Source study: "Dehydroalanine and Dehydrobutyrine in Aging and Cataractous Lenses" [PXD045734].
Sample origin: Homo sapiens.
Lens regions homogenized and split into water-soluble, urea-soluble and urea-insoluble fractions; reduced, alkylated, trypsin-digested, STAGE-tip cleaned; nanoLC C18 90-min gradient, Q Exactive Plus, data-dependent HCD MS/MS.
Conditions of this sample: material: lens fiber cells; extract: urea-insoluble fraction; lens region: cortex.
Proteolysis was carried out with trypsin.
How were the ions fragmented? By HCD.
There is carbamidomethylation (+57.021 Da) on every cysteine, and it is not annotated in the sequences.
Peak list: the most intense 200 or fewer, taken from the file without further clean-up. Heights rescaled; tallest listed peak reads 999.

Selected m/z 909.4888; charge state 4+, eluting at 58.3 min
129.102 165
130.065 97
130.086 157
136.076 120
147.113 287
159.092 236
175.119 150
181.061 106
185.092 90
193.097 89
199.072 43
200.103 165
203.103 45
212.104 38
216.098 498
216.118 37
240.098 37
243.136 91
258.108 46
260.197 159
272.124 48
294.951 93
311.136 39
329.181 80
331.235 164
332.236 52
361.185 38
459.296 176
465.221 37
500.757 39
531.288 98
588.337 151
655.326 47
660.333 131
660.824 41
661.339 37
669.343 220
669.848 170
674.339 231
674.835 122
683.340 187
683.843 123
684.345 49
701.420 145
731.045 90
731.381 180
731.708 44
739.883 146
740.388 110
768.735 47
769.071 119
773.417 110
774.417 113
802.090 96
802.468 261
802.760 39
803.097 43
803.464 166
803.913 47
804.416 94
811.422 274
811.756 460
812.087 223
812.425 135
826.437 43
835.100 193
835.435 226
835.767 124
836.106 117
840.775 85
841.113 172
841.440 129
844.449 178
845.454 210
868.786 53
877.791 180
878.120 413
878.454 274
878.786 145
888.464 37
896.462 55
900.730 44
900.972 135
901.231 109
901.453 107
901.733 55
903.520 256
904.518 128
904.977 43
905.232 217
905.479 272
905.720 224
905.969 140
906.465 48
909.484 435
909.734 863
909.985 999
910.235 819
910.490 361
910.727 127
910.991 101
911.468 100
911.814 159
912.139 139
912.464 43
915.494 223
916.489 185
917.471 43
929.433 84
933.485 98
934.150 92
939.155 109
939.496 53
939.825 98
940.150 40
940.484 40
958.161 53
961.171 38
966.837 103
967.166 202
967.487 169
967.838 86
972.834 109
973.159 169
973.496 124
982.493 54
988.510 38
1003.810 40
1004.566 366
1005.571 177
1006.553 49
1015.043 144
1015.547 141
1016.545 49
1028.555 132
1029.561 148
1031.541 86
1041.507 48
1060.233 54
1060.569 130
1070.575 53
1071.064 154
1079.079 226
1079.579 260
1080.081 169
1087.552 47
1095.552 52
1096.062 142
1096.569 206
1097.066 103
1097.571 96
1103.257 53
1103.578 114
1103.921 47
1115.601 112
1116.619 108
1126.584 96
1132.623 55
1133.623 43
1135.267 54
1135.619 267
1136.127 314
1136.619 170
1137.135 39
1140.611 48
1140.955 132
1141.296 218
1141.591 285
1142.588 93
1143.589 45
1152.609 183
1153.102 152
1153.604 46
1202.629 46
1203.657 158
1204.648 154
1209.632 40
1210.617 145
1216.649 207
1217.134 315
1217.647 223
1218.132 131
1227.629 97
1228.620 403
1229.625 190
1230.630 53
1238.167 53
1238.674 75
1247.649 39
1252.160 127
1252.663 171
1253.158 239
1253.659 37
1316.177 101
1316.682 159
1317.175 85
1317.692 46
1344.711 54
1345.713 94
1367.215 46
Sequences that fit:
1) SQLEEGREVLSHLQAQ[+0.9840]RVELQAQTTTLEQAIK (prob. 0.50)
2) SQLEEGREVLSHLQ[+0.9840]AQRVELQAQTTTLEQAIK (prob. 0.40)
Peak labels under the best match: 129.102 = y1-H2O; 130.086 = y1-NH3; 147.113 = y1; 185.092 = int TT-H2O; 199.072 = b2-NH3; 200.103 = int QA; 203.103 = int TT; 216.098 = b2; 240.098 = int EQ-H2O; 243.136 = int LE; 258.108 = int EQ; 260.197 = y2; 329.181 = b3; 331.235 = y3; 332.236 = y3 13C; 459.296 = y4; 465.221 = b8^2+; 588.337 = y5; 674.339 = b12-H2O^2+; 674.835 = b12-H2O^2+ 13C; 683.340 = b12^2+; 683.843 = b12^2+ 13C; 684.345 = b12^2+ 13C2; 701.420 = y6; 731.045 = b19^3+; 731.381 = b13-NH3^2+; 739.883 = b13^2+; 740.388 = b13^2+ 13C; 768.735 = b20^3+; 769.071 = b20^3+ 13C; 802.468 = y7; 803.464 = y7 13C; 803.913 = b14^2+; 811.422 = b21^3+; 811.756 = b21^3+ 13C; 812.087 = b21^3+ 13C2; 812.425 = b21^3+ 13C3; 835.100 = b22^3+; 835.435 = b22^3+ 13C; 835.767 = b22^3+ 13C2; 836.106 = b22^3+ 13C3; 877.791 = b23^3+; 878.120 = b23^3+ 13C; 878.454 = b23^3+ 13C2; 878.786 = b23^3+ 13C3; 903.520 = y8; 904.518 = y8 13C; 904.977 = p-H2O^4+; 905.232 = p-NH3^4+; 905.479 = p-NH3^4+ 13C; 909.484 = p^4+; 909.734 = p^4+ 13C; 909.985 = p^4+ 13C2; 910.235 = p^4+ 13C3; 911.468 = b24^3+; 929.433 = b8; 1004.566 = y9; 1005.571 = y9 13C; 1006.553 = y18-NH3^2+; 1015.043 = y18^2+; 1015.547 = y18^2+ 13C; 1031.541 = b18^2+; 1070.575 = y19-NH3^2+; 1079.079 = y19^2+; 1079.579 = y19^2+ 13C; 1080.081 = y19^2+ 13C2; 1087.552 = b19-NH3^2+; 1096.062 = b19^2+; 1096.569 = b19^2+ 13C; 1097.066 = b19^2+ 13C2; 1097.571 = b19^2+ 13C3; 1115.601 = y10-NH3; 1132.623 = y10; 1133.623 = y10 13C; 1135.619 = y20^2+; 1136.127 = y20^2+ 13C; 1136.619 = y20^2+ 13C2; 1140.611 = y30^3+; 1140.955 = y30^3+ 13C; 1141.296 = y30^3+ 13C2; 1141.591 = b10; 1142.588 = b10 13C; 1143.589 = b10 13C2; 1152.609 = b20^2+; 1153.102 = b20^2+ 13C; 1153.604 = b20^2+ 13C2; 1203.657 = y11; 1210.617 = b11-H2O; 1216.649 = b21^2+; 1228.620 = b11; 1229.625 = b11 13C; 1230.630 = b11 13C2; 1252.160 = b22^2+; 1252.663 = b22^2+ 13C; 1253.158 = b22^2+ 13C2; 1253.659 = b22^2+ 13C3; 1316.177 = b23^2+; 1316.682 = b23^2+ 13C; 1317.175 = b23^2+ 13C2